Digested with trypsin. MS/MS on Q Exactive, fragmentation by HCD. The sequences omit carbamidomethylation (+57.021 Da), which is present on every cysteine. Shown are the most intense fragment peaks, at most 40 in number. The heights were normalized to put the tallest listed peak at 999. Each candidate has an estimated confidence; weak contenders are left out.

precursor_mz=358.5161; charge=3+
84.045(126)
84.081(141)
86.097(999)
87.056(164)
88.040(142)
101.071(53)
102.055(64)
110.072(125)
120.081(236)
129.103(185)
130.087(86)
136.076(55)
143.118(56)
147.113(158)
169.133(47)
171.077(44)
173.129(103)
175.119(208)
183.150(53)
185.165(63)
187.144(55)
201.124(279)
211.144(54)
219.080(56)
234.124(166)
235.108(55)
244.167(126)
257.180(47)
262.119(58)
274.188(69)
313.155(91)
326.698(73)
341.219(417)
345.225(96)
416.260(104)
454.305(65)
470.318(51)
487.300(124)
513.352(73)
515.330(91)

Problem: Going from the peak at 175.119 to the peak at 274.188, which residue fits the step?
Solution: With a residue mass of 99.068, valine (V) matches the gap of 99.069.

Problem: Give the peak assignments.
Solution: 175.119 = y(1), 274.188 = y(2), 345.225 = y(3), 416.260 = y(4), 515.330 = y(5), 326.698 = y(6)^2, 87.056 = a(1), 341.219 = internal VAAV, 110.072 = Imm-H, 120.081 = Imm-F

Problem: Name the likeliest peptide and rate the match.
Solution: NCFHVAAVR
Confidence: 99%

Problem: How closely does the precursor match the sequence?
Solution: Expected m/z 358.5152; deviation +2.6 ppm.

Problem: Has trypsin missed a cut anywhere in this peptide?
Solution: The peptide contains none.

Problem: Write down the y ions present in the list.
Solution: y1, y2, y3, y4, y5 and y6.